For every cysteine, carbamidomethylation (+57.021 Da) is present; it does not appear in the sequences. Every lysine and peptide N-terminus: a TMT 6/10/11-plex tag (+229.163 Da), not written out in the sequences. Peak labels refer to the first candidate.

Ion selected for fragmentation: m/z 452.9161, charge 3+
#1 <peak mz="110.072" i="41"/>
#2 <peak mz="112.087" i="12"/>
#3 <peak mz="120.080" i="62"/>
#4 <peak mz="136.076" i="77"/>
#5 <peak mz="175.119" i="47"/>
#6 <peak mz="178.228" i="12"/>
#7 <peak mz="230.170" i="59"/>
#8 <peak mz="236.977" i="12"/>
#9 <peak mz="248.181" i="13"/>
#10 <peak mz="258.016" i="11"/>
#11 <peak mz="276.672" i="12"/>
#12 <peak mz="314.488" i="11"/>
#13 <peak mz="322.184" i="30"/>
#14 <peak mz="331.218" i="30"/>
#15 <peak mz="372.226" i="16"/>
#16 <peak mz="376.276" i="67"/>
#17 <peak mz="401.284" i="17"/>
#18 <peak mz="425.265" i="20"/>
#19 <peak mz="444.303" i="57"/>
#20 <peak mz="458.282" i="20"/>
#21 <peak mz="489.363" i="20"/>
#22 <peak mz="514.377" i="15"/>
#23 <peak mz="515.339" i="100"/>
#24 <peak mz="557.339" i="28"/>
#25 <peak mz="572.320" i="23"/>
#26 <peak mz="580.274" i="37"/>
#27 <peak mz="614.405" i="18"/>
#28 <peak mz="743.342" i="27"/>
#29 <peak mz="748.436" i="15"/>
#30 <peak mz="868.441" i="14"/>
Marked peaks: 175.119 y1 +R, 322.184 y2 +F, 580.274 y4 +EE, 743.342 y5 +Y, 331.218 b1 +T, 444.303 b2 +I, 515.339 b3 +A, 614.405 b4 +V, 112.087 immonium R-NH3, 120.080 immonium F, 136.076 immonium Y, 230.170 whole tag
Call: TIAVYEEFR
Confidence in the match: 99%
Mods: only the fixed ones
Molecular formula: C60[13C]4H98N13[15N]O18
Precursor mass error: -1.7 ppm
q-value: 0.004
Protein match: VPS10 domain-containing receptor SorCS1 (SORCS1, Q8WY21)
Measured neutral mass: 1355.726 Da
Order not fixed by the main ion series: none

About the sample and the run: Sample species: Homo sapiens. Sample details: material: vitreous humor. Digestion: trypsin. Instrument: Orbitrap Exploris 480 (fragmentation by HCD).